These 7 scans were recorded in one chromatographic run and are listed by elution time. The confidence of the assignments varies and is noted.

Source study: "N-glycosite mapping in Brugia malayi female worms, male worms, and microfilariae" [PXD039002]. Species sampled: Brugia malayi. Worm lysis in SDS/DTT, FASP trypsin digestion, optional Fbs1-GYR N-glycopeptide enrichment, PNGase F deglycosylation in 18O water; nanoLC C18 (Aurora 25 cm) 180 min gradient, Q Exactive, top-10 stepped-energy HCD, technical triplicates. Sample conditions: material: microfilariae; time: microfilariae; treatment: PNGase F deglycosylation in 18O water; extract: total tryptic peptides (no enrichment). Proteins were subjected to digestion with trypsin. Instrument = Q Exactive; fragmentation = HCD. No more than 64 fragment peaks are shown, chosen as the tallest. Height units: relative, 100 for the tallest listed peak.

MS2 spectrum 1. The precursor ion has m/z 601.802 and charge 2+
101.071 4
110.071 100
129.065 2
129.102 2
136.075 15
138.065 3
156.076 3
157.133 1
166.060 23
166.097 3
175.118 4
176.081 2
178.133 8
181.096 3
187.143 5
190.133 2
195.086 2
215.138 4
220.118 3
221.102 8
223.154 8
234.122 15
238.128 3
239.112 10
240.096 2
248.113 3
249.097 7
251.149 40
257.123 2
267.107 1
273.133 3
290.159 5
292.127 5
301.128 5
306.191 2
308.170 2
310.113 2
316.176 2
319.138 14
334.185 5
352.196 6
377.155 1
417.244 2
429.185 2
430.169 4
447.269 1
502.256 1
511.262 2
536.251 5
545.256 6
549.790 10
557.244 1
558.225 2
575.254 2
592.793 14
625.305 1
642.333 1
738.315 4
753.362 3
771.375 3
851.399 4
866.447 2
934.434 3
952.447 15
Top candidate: IHTLYQQHY (0.99)
Matched intensity: 70% | Measured neutral mass: 1201.589 Da
Fragment ions:
101.071 4 immonium Q
110.071 100 immonium H
129.065 2 none
129.102 2 none
136.075 15 immonium Y
138.065 3 none
156.076 3 none
157.133 1 none
166.060 23 none
166.097 3 none
175.118 4 none
176.081 2 none
178.133 8 none
181.096 3 none
187.143 5 internal-TL-CO
190.133 2 none
195.086 2 none
215.138 4 internal-TL
220.118 3 none
221.102 8 internal-HT-H2O
223.154 8 a2
234.122 15 none
238.128 3 none
239.112 10 internal-HT
240.096 2 none
248.113 3 none
249.097 7 none
251.149 40 b2
257.123 2 internal-QQ
267.107 1 none
273.133 3 none
290.159 5 none
292.127 5 internal-YQ
301.128 5 y2-H2O
306.191 2 none
308.170 2 none
310.113 2 none
316.176 2 none
319.138 14 y2
334.185 5 b3-H2O
352.196 6 b3
377.155 1 none
417.244 2 none
429.185 2 y3-H2O
430.169 4 y3-NH3
447.269 1 b4-H2O
502.256 1 b8-H2O++
511.262 2 b8++
536.251 5 y8-H2O++
545.256 6 y8++
549.790 10 none
557.244 1 y4-H2O
558.225 2 y4-NH3
575.254 2 y4
592.793 14 parent-H2O++
625.305 1 none
642.333 1 none
738.315 4 y5
753.362 3 none
771.375 3 none
851.399 4 y6
866.447 2 b7-H2O
934.434 3 y7-H2O
952.447 15 y7

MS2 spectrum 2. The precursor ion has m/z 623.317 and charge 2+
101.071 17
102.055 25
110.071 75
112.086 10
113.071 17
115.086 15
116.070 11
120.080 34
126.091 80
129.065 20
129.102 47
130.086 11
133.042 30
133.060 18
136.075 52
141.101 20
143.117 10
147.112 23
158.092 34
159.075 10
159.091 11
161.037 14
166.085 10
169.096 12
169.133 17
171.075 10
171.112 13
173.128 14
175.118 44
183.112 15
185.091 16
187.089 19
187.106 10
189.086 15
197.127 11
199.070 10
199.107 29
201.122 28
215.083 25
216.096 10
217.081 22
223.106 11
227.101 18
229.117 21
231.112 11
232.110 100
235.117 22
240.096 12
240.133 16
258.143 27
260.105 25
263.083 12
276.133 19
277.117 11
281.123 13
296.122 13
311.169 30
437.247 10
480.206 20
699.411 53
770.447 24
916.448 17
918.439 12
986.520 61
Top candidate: C[+57.0215]VSEAPVSQLR (0.70)
Measured neutral mass: 1244.619 Da
Fragment ions:
101.071 17 immonium Q
102.055 25 immonium E
110.071 75 none
112.086 10 immonium R-NH3
113.071 17 none
115.086 15 none
116.070 11 none
120.080 34 none
126.091 80 none
129.065 20 none
129.102 47 none
130.086 11 none
133.042 30 a1
133.060 18 none
136.075 52 none
141.101 20 none
143.117 10 none
147.112 23 none
158.092 34 y1-NH3
159.075 10 none
159.091 11 none
161.037 14 none
166.085 10 none
169.096 12 none
169.133 17 none
171.075 10 none
171.112 13 none
173.128 14 none
175.118 44 y1
183.112 15 none
185.091 16 none
187.089 19 none
187.106 10 none
189.086 15 none
197.127 11 none
199.070 10 none
199.107 29 none
201.122 28 none
215.083 25 none
216.096 10 none
217.081 22 none
223.106 11 none
227.101 18 none
229.117 21 none
231.112 11 none
232.110 100 a2
235.117 22 none
240.096 12 none
240.133 16 none
258.143 27 none
260.105 25 b2
263.083 12 none
276.133 19 none
277.117 11 none
281.123 13 none
296.122 13 none
311.169 30 none
437.247 10 none
480.206 20 none
699.411 53 y6
770.447 24 y7
916.448 17 none
918.439 12 none
986.520 61 y9

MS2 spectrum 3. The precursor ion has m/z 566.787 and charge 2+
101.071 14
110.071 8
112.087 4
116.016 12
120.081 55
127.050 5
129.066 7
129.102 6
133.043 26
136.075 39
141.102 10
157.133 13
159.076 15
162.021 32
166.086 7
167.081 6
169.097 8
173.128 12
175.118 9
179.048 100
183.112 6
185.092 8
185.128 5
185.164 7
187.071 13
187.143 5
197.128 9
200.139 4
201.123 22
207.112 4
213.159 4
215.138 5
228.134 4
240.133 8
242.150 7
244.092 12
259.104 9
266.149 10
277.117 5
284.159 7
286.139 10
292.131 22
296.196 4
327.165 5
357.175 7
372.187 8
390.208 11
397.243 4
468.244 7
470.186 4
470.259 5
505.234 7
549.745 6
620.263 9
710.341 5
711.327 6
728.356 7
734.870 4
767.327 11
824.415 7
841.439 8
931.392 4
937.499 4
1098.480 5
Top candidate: ISGNLDQLLC[+57.0215] (0.99)
Matched intensity: 40% | Protein's organism: Brugia malayi | Measured neutral mass: 1131.559 Da
Fragment ions:
101.071 14 immonium Q
110.071 8 none
112.087 4 none
116.016 12 none
120.081 55 none
127.050 5 none
129.066 7 none
129.102 6 none
133.043 26 immonium C(cam)
136.075 39 none
141.102 10 none
157.133 13 none
159.076 15 none
162.021 32 none
166.086 7 none
167.081 6 none
169.097 8 none
173.128 12 a2
175.118 9 none
179.048 100 y1
183.112 6 b2-H2O
185.092 8 none
185.128 5 none
185.164 7 none
187.071 13 none
187.143 5 none
197.128 9 none
200.139 4 none
201.123 22 b2
207.112 4 none
213.159 4 none
215.138 5 none
228.134 4 none
240.133 8 b3-H2O
242.150 7 none
244.092 12 none
259.104 9 internal-SGN
266.149 10 none
277.117 5 none
284.159 7 none
286.139 10 none
292.131 22 y2
296.196 4 none
327.165 5 none
357.175 7 internal-LDQ
372.187 8 b4
390.208 11 none
397.243 4 none
468.244 7 b5-NH3
470.186 4 none
470.259 5 internal-LDQL
505.234 7 none
549.745 6 none
620.263 9 none
710.341 5 b7-H2O
711.327 6 b7-NH3
728.356 7 b7
734.870 4 none
767.327 11 none
824.415 7 b8-NH3
841.439 8 b8
931.392 4 none
937.499 4 b9-NH3
1098.480 5 none

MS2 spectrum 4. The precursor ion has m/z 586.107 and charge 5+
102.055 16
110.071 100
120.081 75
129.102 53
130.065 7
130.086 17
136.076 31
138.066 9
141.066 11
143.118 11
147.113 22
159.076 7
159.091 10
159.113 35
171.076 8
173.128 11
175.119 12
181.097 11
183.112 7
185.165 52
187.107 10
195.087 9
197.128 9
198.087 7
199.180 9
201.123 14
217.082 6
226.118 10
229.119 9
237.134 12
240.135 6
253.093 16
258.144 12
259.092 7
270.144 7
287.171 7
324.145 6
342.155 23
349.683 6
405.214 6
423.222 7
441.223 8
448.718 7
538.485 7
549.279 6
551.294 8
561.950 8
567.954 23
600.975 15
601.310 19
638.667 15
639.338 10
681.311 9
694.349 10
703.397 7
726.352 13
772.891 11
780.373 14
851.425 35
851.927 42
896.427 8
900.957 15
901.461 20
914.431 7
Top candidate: FGHVN[+0.9840]GLTSVLVGTGVHDLNKVEEFEK (0.90)
Matched intensity: 71% | Protein's organism: Brugia malayi | Measured neutral mass: 2925.499 Da
Fragment ions:
102.055 16 immonium E
110.071 100 immonium H
120.081 75 immonium F
129.102 53 y1-H2O
130.065 7 none
130.086 17 y1-NH3
136.076 31 none
138.066 9 none
141.066 11 internal-GT-H2O
143.118 11 none
147.113 22 y1
159.076 7 internal-GT
159.091 10 none
159.113 35 internal-SV-CO
171.076 8 none
173.128 11 none
175.119 12 none
181.097 11 none
183.112 7 none
185.165 52 none
187.107 10 internal-SV
195.087 9 internal-GH
197.128 9 none
198.087 7 none
199.180 9 none
201.123 14 internal-DL-CO
217.082 6 none
226.118 10 none
229.119 9 internal-DL
237.134 12 internal-HV
240.135 6 none
253.093 16 internal-HD
258.144 12 y2-H2O
259.092 7 internal-EE
270.144 7 none
287.171 7 none
324.145 6 b3-H2O
342.155 23 b3
349.683 6 none
405.214 6 y3-H2O
423.222 7 y3
441.223 8 b4
448.718 7 b9-H2O++
538.485 7 none
549.279 6 none
551.294 8 none
561.950 8 none
567.954 23 y15+++
600.975 15 y16+++
601.310 19 y16+++ isotope
638.667 15 y17+++
639.338 10 none
681.311 9 y5
694.349 10 y11++
703.397 7 none
726.352 13 b7
772.891 11 none
780.373 14 y6
851.425 35 y15++
851.927 42 y15++ isotope
896.427 8 b9-H2O
900.957 15 y16++
901.461 20 y16++ isotope
914.431 7 b9

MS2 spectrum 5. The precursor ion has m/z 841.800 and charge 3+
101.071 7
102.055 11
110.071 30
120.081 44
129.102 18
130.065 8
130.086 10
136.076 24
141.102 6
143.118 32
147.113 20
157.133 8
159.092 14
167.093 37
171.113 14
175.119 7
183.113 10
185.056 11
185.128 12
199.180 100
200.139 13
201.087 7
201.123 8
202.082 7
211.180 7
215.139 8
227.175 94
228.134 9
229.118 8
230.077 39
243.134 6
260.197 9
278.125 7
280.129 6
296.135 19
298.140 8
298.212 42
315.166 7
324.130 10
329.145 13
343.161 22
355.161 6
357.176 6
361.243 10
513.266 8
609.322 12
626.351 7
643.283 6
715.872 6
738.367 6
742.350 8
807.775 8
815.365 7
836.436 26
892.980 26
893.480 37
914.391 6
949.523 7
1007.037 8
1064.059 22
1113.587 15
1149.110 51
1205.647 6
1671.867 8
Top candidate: ILAVDNIILENVTH[+57.0215]EFAVNTLK (0.30)
Measured neutral mass: 2522.378 Da
Fragment ions:
101.071 7 none
102.055 11 immonium E
110.071 30 immonium H
120.081 44 immonium F
129.102 18 y1-H2O
130.065 8 none
130.086 10 y1-NH3
136.076 24 none
141.102 6 none
143.118 32 internal-AV-CO
147.113 20 y1
157.133 8 internal-LA-CO
159.092 14 none
167.093 37 none
171.113 14 internal-AV
175.119 7 none
183.113 10 internal-VT-H2O
185.056 11 none
185.128 12 internal-LA
199.180 100 a2
200.139 13 internal-NI-CO
201.087 7 none
201.123 8 internal-VT
202.082 7 internal-DN-CO
211.180 7 none
215.139 8 internal-TL
227.175 94 b2
228.134 9 internal-NI
229.118 8 none
230.077 39 internal-DN
243.134 6 internal-LE
260.197 9 y2
278.125 7 internal-TH[+57.0215]-H2O
280.129 6 none
296.135 19 internal-TH[+57.0215]
298.140 8 none
298.212 42 b3
315.166 7 internal-NVT
324.130 10 internal-H[+57.0215]E
329.145 13 internal-VDN
343.161 22 internal-DNI
355.161 6 none
357.176 6 internal-LEN
361.243 10 y3
513.266 8 none
609.322 12 b6-NH3
626.351 7 b6
643.283 6 none
715.872 6 none
738.367 6 none
742.350 8 none
807.775 8 none
815.365 7 none
836.436 26 y14++
892.980 26 y15++
893.480 37 y15++ isotope
914.391 6 none
949.523 7 y16++
1007.037 8 none
1064.059 22 y18++
1113.587 15 y19++
1149.110 51 y20++
1205.647 6 y21++
1671.867 8 y14

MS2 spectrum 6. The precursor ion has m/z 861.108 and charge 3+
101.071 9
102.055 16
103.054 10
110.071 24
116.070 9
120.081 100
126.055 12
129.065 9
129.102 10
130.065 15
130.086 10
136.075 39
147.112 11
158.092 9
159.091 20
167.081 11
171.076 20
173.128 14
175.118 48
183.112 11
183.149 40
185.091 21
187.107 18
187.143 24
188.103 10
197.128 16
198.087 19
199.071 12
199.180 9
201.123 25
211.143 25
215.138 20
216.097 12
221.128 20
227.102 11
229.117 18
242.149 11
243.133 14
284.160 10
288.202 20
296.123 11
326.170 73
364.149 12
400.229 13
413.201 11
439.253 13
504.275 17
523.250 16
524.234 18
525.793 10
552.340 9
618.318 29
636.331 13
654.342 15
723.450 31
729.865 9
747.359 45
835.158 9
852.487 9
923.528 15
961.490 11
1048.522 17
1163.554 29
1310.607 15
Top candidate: QSPIDILSTITTFDSTLENSEIR isolated at M+1 (0.99)
Matched intensity: 50% | Protein's organism: Brugia malayi | Measured neutral mass: 2580.302 Da (M+1 peak)
Fragment ions:
101.071 9 a1
102.055 16 immonium E
103.054 10 none
110.071 24 none
116.070 9 none
120.081 100 immonium F
126.055 12 none
129.065 9 none
129.102 10 none
130.065 15 none
130.086 10 none
136.075 39 none
147.112 11 none
158.092 9 y1-NH3
159.091 20 none
167.081 11 none
171.076 20 none
173.128 14 none
175.118 48 y1
183.112 11 none
183.149 40 none
185.091 21 none
187.107 18 none
187.143 24 none
188.103 10 a2
197.128 16 none
198.087 19 b2-H2O
199.071 12 b2-NH3
199.180 9 none
201.123 25 none
211.143 25 none
215.138 20 none
216.097 12 b2
221.128 20 none
227.102 11 none
229.117 18 none
242.149 11 none
243.133 14 none
284.160 10 none
288.202 20 y2
296.123 11 b3-NH3
326.170 73 internal-PID
364.149 12 internal-TFD
400.229 13 none
413.201 11 internal-SPID
439.253 13 internal-PIDI
504.275 17 y4
523.250 16 b5-H2O
524.234 18 b5-NH3
525.793 10 none
552.340 9 internal-PIDIL
618.318 29 y5
636.331 13 b6-H2O
654.342 15 b6
723.450 31 none
729.865 9 none
747.359 45 y6
835.158 9 none
852.487 9 none
923.528 15 none
961.490 11 y8
1048.522 17 y9
1163.554 29 y10
1310.607 15 y11

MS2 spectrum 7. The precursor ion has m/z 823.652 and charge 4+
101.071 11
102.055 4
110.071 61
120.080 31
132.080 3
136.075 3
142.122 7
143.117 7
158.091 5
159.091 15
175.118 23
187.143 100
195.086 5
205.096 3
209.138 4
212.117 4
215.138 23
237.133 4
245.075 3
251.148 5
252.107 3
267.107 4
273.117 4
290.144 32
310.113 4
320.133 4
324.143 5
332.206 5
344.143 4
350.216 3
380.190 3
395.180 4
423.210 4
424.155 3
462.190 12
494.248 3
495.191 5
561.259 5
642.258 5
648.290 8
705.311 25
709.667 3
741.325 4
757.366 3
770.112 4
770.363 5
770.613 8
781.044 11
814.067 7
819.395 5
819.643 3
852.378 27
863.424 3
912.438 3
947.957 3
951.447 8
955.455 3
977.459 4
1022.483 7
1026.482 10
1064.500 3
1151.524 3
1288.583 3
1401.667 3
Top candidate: TIFN[+0.9840]GHNAVVEDVAWHVLHEAVFGSVGDDR (0.75); or TIFNGHN[+0.9840]AVVEDVAWHVLHEAVFGSVGDDR (0.15)
Too few site-determining ions to place the modification firmly.
Protein's organism: Brugia malayi | Measured neutral mass: 3290.579 Da
Fragment ions for the leading candidate:
101.071 11 none
102.055 4 immonium E
110.071 61 immonium H
120.080 31 immonium F
132.080 3 none
136.075 3 none
142.122 7 none
143.117 7 none
158.091 5 y1-NH3
159.091 15 immonium W
175.118 23 y1
187.143 100 a2
195.086 5 internal-GH
205.096 3 internal-FG
209.138 4 internal-HV-CO
212.117 4 none
215.138 23 b2
237.133 4 internal-HV
245.075 3 internal-ED
251.148 5 internal-LH
252.107 3 internal-HN
267.107 4 internal-HE
273.117 4 y2-NH3
290.144 32 y2
310.113 4 internal-N[+0.9840]GH
320.133 4 none
324.143 5 internal-WH
332.206 5 none
344.143 4 internal-VED
350.216 3 internal-HVL
380.190 3 internal-LHE
395.180 4 internal-AWH
423.210 4 internal-WHV
424.155 3 internal-N[+0.9840]GHN
462.190 12 y4
494.248 3 internal-VAWH
495.191 5 none
561.259 5 y5
642.258 5 none
648.290 8 y6
705.311 25 y7
709.667 3 none
741.325 4 none
757.366 3 b20+++
770.112 4 y28++++
770.363 5 y28++++ isotope
770.613 8 y28++++ 2nd isotope
781.044 11 b21+++
814.067 7 b22+++
819.395 5 y15++
819.643 3 none
852.378 27 y8
863.424 3 none
912.438 3 y16++
947.957 3 y17++
951.447 8 y9
955.455 3 b9
977.459 4 y27+++
1022.483 7 y10
1026.482 10 y28+++
1064.500 3 none
1151.524 3 y11
1288.583 3 y12
1401.667 3 y13